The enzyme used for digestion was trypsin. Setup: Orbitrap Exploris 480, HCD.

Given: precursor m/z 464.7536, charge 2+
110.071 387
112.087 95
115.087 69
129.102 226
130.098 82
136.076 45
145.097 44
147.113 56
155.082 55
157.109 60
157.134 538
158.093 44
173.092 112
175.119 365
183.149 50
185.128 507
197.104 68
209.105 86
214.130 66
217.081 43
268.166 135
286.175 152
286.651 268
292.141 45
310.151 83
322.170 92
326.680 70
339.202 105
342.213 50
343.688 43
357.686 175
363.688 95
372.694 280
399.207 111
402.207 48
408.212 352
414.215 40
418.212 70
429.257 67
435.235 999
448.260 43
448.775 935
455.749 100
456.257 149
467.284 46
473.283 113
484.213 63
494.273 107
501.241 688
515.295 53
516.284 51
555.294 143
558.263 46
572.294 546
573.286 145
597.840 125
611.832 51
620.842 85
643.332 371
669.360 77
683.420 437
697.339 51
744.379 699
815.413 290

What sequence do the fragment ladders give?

Charge 2+ and m/z 464.7536 put the neutral mass of the precursor at 927.493 Da.

y fragments, read from the C-terminus, starting with one water and one proton (19.018):
y1 175.119: +156.101 = R
y3 435.235: +260.116 = a gap that may be L/I + M(+15.99), or P + Y (this step gives no order)
y4 572.294: +137.059 = H
y5 643.332: +71.038 = A
y6 744.379: +101.047 = T
y7 815.413: +71.034 = A
What is left from the last y ion to MH+: 113.09 = L/I

Take a proton (1.007) as the start and read the b series from the N-terminus:
b2 185.128: +184.121 = a gap that may be A + L/I (this step gives no order)
b3 286.175: +101.047 = T
b5 494.273: +208.098 = a gap that may be A + H (this step gives no order)
The whole peptide (MH+ - H2O) lies 416.22 above the last b ion, matching unidentified residues

That gives LATAH[gap 260.116]R; these steps do not settle the rest. L stands for leucine or isoleucine, which have the same mass.

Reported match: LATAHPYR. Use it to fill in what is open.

260.116 Da is PY, whose residues add up to 260.116.
The peptide's calculated mass is 927.493 Da.

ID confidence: confident
Peak annotations:
110.071  Imm-H
112.087  Imm-R-17
136.076  Imm-Y
145.097  int. AT-28
155.082  int. AT-18
157.109  y1-18
157.134  a2
158.093  y1-17
173.092  int. AT
175.119  y1
185.128  b2
209.105  int. AH
268.166  b3-18
286.175  b3
286.651  y4^2+
292.141  int. TAH-18
310.151  int. TAH
322.170  y5^2+
339.202  b4-18
363.688  y6-18^2+
372.694  y6^2+
399.207  y7-18^2+
408.212  y7^2+
418.212  y3-17
435.235  y3
455.749  precursor-18^2+
494.273  b5
572.294  y4
643.332  y5
744.379  y6
815.413  y7